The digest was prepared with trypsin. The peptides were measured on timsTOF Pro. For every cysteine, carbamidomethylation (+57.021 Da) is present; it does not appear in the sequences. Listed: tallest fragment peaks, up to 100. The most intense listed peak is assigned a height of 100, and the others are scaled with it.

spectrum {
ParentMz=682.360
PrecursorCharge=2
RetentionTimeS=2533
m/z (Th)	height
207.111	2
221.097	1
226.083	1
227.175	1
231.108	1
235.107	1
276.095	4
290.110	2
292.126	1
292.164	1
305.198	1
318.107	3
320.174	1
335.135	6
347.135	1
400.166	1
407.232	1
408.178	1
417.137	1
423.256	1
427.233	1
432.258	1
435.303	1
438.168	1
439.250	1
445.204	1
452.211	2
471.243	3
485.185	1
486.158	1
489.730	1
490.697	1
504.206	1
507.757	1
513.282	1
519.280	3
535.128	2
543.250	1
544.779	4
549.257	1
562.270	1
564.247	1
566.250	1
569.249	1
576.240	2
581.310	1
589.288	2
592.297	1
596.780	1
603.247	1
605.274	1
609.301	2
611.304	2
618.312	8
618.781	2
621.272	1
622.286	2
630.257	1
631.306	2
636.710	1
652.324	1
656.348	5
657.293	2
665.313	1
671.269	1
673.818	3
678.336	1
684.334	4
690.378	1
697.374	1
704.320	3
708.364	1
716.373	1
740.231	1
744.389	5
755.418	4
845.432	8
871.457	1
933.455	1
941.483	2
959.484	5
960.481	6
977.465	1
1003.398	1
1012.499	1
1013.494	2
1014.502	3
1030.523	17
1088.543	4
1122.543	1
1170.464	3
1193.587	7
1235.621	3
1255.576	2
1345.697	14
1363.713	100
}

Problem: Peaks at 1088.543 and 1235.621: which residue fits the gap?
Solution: They sit 147.078 apart, and that matches phenylalanine (F) (residue mass 147.068).

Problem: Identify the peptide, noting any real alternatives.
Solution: KFGEFVHSLSGR, very strong

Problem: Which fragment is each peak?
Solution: a3 (305.198), y4 (432.258), b4-NH3 (445.204), y9-NH3++ (507.757), y10++ (544.779), a5 (581.310), b5 (609.301), y11++ (618.312), y6 (656.348), y7 (755.418), b7 (845.432), y9-NH3 (1014.502), y10 (1088.543), y11 (1235.621), prec (1363.713)
Likely also present: NGYANTASYLYK (2+), giving b3 (335.135), y6 (744.389), y8 (959.484), y9 (1030.523), y10 (1193.587)